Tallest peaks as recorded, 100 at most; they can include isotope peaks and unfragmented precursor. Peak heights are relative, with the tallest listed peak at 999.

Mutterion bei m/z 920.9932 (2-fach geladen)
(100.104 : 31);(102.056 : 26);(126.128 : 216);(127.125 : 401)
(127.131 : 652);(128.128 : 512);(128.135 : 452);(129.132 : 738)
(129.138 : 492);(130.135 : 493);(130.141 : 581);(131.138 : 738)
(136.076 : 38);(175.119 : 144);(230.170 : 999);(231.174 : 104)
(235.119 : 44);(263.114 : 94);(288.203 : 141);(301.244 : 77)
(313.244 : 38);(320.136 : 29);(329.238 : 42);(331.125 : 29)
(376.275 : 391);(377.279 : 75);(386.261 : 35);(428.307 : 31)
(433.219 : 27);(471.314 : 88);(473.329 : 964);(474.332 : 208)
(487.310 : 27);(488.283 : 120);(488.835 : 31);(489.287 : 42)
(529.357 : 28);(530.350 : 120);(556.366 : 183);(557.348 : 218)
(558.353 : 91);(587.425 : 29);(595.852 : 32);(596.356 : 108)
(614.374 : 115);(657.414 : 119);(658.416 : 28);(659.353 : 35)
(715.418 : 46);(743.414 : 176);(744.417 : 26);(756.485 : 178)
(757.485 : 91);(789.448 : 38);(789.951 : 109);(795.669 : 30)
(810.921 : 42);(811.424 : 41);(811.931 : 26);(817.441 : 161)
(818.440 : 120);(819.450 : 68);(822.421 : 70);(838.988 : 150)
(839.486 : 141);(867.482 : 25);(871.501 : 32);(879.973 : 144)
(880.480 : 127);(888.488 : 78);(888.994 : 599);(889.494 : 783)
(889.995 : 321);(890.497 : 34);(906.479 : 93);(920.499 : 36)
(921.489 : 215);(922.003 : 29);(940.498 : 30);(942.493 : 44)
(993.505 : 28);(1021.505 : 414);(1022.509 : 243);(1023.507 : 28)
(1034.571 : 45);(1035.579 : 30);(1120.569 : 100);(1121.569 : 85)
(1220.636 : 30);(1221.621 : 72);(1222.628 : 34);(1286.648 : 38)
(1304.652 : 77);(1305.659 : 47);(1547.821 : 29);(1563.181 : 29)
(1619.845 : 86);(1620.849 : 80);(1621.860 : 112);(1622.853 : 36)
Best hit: (tmt)-VK(succ)GEYDVTM(ox)PK(tmt) (fairly high)
Modified residues: a TMT 6/10/11-plex tag on the N-terminus, succinylation on K2, oxidation on M9 and a TMT 6/10/11-plex tag on K11
Mass error: +1.3 ppm
Matched intensity: 79%
Organism: Mus musculus
Observed mass: 1839.972 Da
Stretches of unproven order: none
Explained peaks: 102.056 is imm. E, 126.128 is reporter, 127.125 is reporter, 127.131 is reporter, 128.128 is reporter, 128.135 is reporter, 129.132 is reporter, 129.138 is reporter, 130.135 is reporter, 130.141 is reporter, 131.138 is reporter, 136.076 is imm. Y, 230.170 is intact tag, 231.174 is intact tag iso1, 301.244 is a1, 329.238 is b1, 376.275 is y1, 377.279 is y1 iso1, 473.329 is y2, 474.332 is y2 iso1, 529.357 is a2, 556.366 is y3-CH4SO, 557.348 is b2, 558.353 is b2 iso1, 596.356 is b3-H2O, 614.374 is b3, 657.414 is y4-CH4SO, 658.416 is y4-CH4SO iso1, 715.418 is a4, 743.414 is b4, 744.417 is b4 iso1, 756.485 is y5-CH4SO, 757.485 is y5-CH4SO iso1, 888.994 is precursor-CH4SO 2+, 889.494 is precursor-CH4SO 2+ iso1, 889.995 is precursor-CH4SO 2+ iso2, 890.497 is precursor-CH4SO 2+ iso3, 906.479 is b5, 993.505 is a6, 1021.505 is b6, 1022.509 is b6 iso1, 1023.507 is b6 iso2, 1034.571 is y7-CH4SO, 1035.579 is y7-CH4SO iso1, 1120.569 is b7, 1121.569 is b7 iso1, 1220.636 is y9-CH4SO, 1221.621 is b8, 1222.628 is b8 iso1, 1304.652 is b9-CH4SO, 1305.659 is b9-CH4SO iso1

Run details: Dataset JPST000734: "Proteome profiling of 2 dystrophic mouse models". Derived from Mus musculus. Experimental condition: strain: C57BL/6 background; material: tibialis anterior muscle; health: mixed: healthy and Duchenne muscular dystrophy models; time: 16 weeks of age; multiplexed genotypes: wild type, mdx, mdx52 (3 mice each); fraction: IEF fraction 25. Digestion protease: trypsin. The peptide ions were fragmented by HCD; the mass spectrometer was Q Exactive.